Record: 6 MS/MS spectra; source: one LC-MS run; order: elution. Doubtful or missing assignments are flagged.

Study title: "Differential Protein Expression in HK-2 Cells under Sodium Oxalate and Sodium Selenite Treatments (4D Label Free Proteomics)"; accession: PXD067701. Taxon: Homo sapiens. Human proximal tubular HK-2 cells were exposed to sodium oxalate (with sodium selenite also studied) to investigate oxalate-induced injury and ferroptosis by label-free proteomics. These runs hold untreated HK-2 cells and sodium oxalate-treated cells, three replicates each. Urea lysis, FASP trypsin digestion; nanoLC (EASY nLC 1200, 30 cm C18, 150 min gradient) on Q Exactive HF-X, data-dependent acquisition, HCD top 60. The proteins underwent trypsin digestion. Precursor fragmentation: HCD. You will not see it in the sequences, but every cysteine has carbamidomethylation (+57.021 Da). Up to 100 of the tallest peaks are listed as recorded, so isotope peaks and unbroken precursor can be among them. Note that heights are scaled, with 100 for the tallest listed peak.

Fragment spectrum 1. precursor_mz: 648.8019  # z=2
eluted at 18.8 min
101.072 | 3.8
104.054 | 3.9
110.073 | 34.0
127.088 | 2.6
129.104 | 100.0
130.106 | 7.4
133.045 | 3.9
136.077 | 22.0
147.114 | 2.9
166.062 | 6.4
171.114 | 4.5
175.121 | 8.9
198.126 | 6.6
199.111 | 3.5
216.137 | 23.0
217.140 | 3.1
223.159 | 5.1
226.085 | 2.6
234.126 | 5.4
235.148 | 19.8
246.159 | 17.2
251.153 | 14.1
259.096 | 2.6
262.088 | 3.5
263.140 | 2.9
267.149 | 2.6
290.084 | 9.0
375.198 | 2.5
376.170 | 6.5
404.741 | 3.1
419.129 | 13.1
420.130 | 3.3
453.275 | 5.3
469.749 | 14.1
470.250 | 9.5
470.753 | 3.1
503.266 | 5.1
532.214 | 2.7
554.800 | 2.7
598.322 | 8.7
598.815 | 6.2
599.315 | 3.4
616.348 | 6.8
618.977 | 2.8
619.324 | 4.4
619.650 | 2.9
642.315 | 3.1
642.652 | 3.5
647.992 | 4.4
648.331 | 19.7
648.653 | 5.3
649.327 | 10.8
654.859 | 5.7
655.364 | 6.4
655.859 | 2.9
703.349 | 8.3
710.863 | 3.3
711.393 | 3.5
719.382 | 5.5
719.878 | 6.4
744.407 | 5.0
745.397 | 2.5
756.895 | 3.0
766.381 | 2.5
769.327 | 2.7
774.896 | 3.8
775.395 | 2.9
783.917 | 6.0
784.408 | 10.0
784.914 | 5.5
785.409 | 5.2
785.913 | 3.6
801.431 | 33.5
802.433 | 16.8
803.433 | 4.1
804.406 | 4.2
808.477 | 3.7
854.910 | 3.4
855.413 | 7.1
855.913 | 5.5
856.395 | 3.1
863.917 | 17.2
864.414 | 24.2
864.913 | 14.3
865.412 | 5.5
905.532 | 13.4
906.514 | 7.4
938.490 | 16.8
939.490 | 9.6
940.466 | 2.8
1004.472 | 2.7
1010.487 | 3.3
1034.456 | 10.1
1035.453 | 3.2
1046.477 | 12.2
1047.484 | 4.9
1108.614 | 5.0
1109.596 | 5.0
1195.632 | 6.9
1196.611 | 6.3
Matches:
1. YVDDTPAEQMK | medium
Assignments: 101.072: Q immonium, 104.054: M immonium, 129.104: y1-H2O, 130.106: y1-H2O 13C, 136.077: Y immonium, 147.114: y1, 235.148: a2, 263.140: b2, 703.349: y6, 804.406: y7, 1034.456: y9, 1035.453: y9 13C

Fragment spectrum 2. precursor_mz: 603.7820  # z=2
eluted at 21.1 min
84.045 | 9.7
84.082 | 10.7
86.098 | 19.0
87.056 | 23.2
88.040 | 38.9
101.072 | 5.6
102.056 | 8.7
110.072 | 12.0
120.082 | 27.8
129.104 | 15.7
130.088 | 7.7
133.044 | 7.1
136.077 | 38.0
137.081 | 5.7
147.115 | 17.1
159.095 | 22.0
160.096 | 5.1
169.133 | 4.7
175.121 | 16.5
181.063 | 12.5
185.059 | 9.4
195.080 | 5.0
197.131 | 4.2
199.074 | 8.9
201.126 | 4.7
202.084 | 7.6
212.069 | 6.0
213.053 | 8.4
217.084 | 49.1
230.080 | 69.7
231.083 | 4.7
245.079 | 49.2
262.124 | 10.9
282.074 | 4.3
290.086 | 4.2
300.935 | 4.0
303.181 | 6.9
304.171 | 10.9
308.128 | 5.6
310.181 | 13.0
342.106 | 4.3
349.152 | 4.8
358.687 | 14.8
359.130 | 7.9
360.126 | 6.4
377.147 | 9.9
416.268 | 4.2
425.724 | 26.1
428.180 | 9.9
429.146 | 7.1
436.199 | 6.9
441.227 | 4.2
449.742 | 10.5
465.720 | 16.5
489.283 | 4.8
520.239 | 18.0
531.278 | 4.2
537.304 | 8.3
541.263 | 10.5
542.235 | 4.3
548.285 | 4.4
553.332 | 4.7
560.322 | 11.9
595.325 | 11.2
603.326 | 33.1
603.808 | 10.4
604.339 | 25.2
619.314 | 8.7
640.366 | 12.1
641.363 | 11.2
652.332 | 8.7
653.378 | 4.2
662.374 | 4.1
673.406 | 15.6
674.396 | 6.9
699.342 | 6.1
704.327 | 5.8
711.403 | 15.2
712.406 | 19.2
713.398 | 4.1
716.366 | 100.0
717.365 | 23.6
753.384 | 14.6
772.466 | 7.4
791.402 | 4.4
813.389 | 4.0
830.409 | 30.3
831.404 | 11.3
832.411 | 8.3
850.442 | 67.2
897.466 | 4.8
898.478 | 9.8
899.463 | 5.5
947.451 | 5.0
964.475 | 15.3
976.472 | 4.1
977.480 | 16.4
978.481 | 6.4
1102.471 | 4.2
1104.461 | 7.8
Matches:
1. DNFNPVSEER | high
Molecular formula: C50H75N15O20
Theoretical neutral mass: 1205.5313 Da
From protein: Cation-dependent mannose-6-phosphate receptor (M6PR, P20645)
Position in protein: 152-161
Specificity: one end was not made by the enzyme
Assignments: 84.045: E-H2O immonium, 87.056: N immonium, 88.040: a1, 102.056: E immonium, 120.082: F immonium, 175.121: y1, 202.084: a2, 212.069: b2-H2O, 213.053: b2-NH3, 230.080: b2, 231.083: b2 13C, 349.152: a3, 358.687: y6^2, 360.126: b3-NH3, 377.147: b3, 520.239: y4, 619.314: y5, 699.342: y6-NH3, 716.366: y6, 717.365: y6 13C, 813.389: y7-NH3, 830.409: y7, 977.480: y8, 978.481: y8 13C

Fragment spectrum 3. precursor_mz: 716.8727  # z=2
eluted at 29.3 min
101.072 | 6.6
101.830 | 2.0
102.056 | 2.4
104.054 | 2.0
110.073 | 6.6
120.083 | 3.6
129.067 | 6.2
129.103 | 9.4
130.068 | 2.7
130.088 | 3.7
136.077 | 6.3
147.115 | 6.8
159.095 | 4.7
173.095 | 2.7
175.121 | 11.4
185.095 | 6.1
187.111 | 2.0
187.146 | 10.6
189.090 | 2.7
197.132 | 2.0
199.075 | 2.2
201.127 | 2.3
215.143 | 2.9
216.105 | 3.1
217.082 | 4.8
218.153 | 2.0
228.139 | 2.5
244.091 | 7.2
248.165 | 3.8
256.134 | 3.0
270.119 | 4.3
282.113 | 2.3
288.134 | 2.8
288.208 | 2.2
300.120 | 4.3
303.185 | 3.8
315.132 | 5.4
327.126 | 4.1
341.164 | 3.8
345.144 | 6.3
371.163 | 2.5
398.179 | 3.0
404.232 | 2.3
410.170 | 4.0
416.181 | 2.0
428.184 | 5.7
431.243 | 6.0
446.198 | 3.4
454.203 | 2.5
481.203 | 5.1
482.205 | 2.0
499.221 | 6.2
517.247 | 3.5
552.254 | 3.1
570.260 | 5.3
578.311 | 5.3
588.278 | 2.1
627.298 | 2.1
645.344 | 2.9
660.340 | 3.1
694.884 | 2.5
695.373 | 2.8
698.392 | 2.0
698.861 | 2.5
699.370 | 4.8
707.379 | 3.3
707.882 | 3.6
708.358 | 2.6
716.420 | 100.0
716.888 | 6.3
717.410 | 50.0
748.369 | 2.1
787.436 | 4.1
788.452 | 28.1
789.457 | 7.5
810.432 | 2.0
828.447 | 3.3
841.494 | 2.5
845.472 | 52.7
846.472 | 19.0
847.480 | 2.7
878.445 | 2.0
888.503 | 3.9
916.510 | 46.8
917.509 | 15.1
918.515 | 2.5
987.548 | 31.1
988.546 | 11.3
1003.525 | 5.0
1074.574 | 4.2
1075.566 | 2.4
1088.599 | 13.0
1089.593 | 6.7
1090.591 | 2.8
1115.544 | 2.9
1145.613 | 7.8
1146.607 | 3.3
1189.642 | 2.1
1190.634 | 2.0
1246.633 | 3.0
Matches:
1. WTAADTAAQITQR | fairly high
Molecular formula: C61H97N19O21
Theoretical neutral mass: 1431.7106 Da
Specificity: one end was not made by the enzyme
Assignments: 101.072: Q immonium, 159.095: W immonium, 175.121: y1, 270.119: b2-H2O, 288.134: b2, 303.185: y2, 341.164: b3-H2O, 404.232: y3, 698.392: y6-H2O, 699.370: y6-NH3, 708.358: precursor-NH3^2, 787.436: y7, 888.503: y8, 1003.525: y9, 1074.574: y10, 1145.613: y11, 1146.607: y11 13C, 1246.633: y12

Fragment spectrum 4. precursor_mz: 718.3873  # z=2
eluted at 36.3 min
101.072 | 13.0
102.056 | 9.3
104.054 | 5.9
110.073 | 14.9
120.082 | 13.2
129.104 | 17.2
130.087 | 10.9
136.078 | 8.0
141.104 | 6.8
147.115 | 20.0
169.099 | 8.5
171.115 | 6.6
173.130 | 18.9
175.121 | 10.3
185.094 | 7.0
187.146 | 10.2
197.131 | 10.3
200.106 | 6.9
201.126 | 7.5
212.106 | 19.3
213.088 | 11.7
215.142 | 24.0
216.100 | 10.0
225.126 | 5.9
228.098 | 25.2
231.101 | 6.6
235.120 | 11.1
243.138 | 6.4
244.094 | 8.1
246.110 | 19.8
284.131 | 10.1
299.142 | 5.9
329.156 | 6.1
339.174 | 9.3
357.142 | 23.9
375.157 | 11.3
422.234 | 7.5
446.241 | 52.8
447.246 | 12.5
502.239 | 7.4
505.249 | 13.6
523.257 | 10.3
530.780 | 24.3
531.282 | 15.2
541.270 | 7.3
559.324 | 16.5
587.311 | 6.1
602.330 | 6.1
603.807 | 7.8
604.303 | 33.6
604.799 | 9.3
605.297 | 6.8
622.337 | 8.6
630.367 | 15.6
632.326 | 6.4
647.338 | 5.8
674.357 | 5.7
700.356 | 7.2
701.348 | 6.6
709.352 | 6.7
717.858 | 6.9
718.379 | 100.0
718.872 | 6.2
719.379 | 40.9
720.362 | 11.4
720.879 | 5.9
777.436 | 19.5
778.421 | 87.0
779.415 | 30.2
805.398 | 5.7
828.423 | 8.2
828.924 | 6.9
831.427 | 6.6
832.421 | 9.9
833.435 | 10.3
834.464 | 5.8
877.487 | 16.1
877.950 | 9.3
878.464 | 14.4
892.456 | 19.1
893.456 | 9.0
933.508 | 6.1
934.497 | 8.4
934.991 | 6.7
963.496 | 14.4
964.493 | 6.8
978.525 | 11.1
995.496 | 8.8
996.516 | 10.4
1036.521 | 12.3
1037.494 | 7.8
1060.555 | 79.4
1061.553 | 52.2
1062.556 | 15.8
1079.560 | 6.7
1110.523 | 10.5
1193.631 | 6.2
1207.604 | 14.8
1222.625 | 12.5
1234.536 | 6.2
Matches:
1. ELNTTVPTASFAGK | high
Molecular formula: C63H102N16O22
Theoretical neutral mass: 1434.7355 Da
From protein: Protein MIX23 (MIX23, Q4VC31)
Position in protein: 33-46
Specificity: one end was not made by the enzyme
Assignments: 102.056: a1, 120.082: F immonium, 129.104: y1-H2O, 130.087: y1-NH3, 147.115: y1, 215.142: a2, 225.126: b2-H2O, 243.138: b2, 339.174: b3-H2O, 422.234: y4, 541.270: b5-H2O, 718.379: precursor^2, 778.421: y8, 877.487: y9, 978.525: y10, 996.516: b10-H2O, 1079.560: y11, 1193.631: y12

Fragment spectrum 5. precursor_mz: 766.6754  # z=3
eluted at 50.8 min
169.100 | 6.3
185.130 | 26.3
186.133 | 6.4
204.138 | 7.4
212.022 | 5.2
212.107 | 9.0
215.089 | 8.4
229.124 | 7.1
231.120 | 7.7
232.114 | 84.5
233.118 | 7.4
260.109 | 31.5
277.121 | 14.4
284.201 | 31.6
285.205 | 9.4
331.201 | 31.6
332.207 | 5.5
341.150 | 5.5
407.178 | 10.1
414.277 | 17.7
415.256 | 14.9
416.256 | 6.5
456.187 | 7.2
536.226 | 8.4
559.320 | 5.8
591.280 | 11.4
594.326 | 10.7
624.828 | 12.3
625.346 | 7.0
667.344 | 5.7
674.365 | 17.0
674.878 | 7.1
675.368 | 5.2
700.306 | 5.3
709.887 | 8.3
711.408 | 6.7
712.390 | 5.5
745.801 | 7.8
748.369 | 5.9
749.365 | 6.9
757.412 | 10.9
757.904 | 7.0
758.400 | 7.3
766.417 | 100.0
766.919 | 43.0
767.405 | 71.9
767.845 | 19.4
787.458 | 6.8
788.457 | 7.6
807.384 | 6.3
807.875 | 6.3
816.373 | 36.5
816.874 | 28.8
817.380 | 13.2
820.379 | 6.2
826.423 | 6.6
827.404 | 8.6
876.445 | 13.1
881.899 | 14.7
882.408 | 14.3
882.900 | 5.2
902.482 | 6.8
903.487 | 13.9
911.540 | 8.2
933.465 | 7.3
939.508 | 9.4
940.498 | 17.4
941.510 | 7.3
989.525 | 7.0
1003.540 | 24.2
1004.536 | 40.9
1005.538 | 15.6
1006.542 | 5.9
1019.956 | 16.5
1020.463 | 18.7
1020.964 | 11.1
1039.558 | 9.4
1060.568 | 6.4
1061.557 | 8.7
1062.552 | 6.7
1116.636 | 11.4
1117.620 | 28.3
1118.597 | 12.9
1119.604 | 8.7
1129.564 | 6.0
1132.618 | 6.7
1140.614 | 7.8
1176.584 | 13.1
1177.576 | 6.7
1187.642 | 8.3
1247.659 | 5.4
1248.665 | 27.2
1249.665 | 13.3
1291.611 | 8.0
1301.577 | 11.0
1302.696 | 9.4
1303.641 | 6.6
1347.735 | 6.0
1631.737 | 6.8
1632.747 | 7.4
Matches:
1. CVFEMPNEN[Deamidated]DKLNDMEPSK | low
2. CVFEMPN[Deamidated]ENDKLNDMEPSK | very low
These differ only in where the modification sits.
Assignments, taking the likeliest candidate: 232.114: a2, 233.118: a2 13C, 260.109: b2, 331.201: y3, 332.207: y3 13C, 341.150: internal-PNE, 407.178: b3, 536.226: b4, 591.280: y5, 816.373: y14^2, 816.874: y14^2 13C, 817.380: y14^2 13C2, 881.899: y15^2, 882.408: y15^2 13C, 1019.956: y17^2, 1020.463: y17^2 13C, 1020.964: y17^2 13C2, 1176.584: y10, 1291.611: y11, 1631.737: y14, 1632.747: y14 13C

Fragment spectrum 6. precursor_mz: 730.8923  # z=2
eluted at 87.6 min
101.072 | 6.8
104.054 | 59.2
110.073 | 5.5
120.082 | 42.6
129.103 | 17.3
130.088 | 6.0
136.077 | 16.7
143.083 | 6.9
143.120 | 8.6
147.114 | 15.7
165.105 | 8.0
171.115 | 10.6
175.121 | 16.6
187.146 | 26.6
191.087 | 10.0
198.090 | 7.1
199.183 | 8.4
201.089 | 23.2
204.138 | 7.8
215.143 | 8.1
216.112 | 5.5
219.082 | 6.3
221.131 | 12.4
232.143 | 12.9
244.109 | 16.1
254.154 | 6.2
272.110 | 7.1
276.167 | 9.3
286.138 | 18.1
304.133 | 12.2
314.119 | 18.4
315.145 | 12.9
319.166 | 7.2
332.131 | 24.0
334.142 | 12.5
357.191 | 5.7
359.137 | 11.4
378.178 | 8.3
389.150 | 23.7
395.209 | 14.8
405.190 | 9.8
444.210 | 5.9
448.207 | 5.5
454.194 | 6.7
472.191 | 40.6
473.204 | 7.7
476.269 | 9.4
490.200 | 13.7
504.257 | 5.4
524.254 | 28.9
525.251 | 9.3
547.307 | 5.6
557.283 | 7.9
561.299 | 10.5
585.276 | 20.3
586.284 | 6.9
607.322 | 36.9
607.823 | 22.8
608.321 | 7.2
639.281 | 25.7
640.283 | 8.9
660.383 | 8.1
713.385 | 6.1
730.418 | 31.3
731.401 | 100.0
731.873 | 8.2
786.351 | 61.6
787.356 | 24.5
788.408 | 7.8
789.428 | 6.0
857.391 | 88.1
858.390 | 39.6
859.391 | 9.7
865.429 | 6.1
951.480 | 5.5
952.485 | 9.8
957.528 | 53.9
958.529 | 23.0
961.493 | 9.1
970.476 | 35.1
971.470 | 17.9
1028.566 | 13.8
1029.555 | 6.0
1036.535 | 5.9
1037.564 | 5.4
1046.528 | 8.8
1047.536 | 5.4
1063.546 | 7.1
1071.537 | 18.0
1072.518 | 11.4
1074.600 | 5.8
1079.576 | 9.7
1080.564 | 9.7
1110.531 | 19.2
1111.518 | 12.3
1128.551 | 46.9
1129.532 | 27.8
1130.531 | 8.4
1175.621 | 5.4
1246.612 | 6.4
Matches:
1. VADFAPEVAWVTR | fairly high
Molecular formula: C68H101N17O19
Theoretical neutral mass: 1459.7460 Da
From protein: Bifunctional glutamate/proline--tRNA ligase (EPRS1, P07814)
Position in protein: 1094-1106
Specificity: one end was not made by the enzyme
Assignments: 120.082: F immonium, 143.120: a2, 171.115: b2, 175.121: y1, 276.167: y2, 504.257: b5, 957.528: y8, 958.529: y8 13C, 1028.566: y9